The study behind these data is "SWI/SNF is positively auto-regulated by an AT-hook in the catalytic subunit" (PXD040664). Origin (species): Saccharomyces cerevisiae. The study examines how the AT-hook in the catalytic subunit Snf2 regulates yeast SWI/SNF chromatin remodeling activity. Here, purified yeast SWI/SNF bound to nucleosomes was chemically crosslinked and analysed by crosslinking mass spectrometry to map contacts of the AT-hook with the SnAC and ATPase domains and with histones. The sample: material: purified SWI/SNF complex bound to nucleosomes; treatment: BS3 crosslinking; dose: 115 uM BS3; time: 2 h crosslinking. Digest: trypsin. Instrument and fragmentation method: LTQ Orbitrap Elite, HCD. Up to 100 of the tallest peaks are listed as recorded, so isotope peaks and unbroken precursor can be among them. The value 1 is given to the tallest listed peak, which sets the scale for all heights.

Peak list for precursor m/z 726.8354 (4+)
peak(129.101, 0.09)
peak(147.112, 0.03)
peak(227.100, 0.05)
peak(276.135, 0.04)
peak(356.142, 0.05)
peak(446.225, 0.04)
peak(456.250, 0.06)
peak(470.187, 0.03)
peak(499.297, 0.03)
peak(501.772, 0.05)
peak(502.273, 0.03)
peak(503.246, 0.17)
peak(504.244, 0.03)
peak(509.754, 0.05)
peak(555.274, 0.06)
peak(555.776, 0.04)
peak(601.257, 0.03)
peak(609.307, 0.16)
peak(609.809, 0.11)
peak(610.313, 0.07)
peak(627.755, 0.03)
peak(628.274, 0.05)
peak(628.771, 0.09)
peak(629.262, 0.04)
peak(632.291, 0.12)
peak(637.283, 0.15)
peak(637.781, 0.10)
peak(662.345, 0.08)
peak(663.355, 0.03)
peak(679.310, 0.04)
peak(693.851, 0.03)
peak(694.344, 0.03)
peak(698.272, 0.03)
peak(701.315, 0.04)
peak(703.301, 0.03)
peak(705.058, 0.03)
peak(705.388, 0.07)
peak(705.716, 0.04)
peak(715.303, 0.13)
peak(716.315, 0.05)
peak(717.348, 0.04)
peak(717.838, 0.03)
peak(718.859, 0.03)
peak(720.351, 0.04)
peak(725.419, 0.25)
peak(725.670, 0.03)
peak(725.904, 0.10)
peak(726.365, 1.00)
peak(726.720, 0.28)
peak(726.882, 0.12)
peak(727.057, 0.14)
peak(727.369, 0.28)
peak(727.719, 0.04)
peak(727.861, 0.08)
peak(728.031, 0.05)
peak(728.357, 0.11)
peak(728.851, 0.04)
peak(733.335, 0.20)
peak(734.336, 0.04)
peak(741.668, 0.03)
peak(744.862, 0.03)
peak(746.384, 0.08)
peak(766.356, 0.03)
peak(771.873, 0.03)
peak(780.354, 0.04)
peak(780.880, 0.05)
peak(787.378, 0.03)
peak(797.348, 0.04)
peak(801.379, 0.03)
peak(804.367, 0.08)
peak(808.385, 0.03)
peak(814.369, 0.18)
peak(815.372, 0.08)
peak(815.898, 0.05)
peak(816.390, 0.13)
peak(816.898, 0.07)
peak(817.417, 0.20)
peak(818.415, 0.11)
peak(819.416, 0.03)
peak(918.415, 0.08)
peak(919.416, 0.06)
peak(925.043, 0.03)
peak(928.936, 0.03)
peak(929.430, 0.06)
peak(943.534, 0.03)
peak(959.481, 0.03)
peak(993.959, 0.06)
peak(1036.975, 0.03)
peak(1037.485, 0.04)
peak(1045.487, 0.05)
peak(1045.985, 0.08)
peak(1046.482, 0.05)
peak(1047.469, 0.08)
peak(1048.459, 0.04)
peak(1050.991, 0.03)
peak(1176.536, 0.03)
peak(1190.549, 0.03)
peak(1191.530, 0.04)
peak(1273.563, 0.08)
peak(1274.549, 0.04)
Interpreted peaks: y1-H2O at 129.101, y1 at 147.112, y4 at 446.225, internal PEEN at 470.187, y5 at 503.246, y5 isotope at 504.244, b5 at 601.257, y12-H2O++ at 628.274, y12-NH3++ at 628.771, y6 at 632.291, y12++ at 637.283, y12++ isotope at 637.781, b12-NH3++ at 679.310, b6-NH3 at 698.272, b6 at 715.303, y7-NH3 at 716.315, y7 at 733.335, y7 isotope at 734.336, b14-H2O++ at 771.873, b14++ at 780.880, b7-NH3 at 797.348, b22+++ at 801.379, y8 at 804.367, b7 at 814.369, b7 isotope at 815.372, b15++ at 816.390, b15++ isotope at 816.898, y9 at 918.415, y9 isotope at 919.416, b17++ at 929.430, b18++ at 993.959, y20-H2O++ at 1036.975, y20-H2O++ isotope at 1037.485, y20++ at 1045.985, y20++ isotope at 1046.482, y10 at 1047.469, b19++ at 1050.991, y12 at 1273.563
Leading candidate: NKENDNVPSTKFN[Deamidated]AAPEENATEGPSDK
Probability: 70%
Lower-ranked matches: none
Precursor neutral mass: 2903.312 Da